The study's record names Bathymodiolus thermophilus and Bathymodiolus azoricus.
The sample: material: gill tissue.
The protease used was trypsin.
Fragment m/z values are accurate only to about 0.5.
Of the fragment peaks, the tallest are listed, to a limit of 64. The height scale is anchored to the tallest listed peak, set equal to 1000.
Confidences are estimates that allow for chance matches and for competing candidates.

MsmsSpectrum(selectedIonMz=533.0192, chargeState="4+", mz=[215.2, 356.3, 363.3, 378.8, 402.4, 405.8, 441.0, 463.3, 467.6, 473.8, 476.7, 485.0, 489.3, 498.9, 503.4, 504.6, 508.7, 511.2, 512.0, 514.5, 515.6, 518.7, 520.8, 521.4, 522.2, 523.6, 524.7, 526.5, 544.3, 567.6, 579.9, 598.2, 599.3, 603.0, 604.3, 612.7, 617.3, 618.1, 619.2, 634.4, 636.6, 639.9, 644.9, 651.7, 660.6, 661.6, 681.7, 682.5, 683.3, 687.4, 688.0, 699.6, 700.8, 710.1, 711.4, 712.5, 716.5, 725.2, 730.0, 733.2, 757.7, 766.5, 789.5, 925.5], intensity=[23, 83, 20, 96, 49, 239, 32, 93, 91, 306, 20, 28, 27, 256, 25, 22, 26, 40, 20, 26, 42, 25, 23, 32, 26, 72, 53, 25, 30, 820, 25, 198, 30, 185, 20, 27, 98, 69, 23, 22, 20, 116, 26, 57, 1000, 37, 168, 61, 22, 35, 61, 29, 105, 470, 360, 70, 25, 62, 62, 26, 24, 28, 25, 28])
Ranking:
1) HSMELLVDAPMDM(ox)GLGIKR, 0.80
2) HSMELLVDAPM(ox)DMGLGIKR, 0.15
Observed mass: 2128.048 Da
Annotation (best match):
356.3,b3 or b6++
378.8,y10+++
405.8,b7++
463.3,b8++
473.8,y13+++
498.9,b9++
567.6,y10++
598.2,b5
599.3,b5 iso1
603.0,y11++
660.6,y12++
700.8,y13-H2O++
710.1,y13++
711.4,b6
712.5,b6 iso1
766.5,y14++
925.5,b8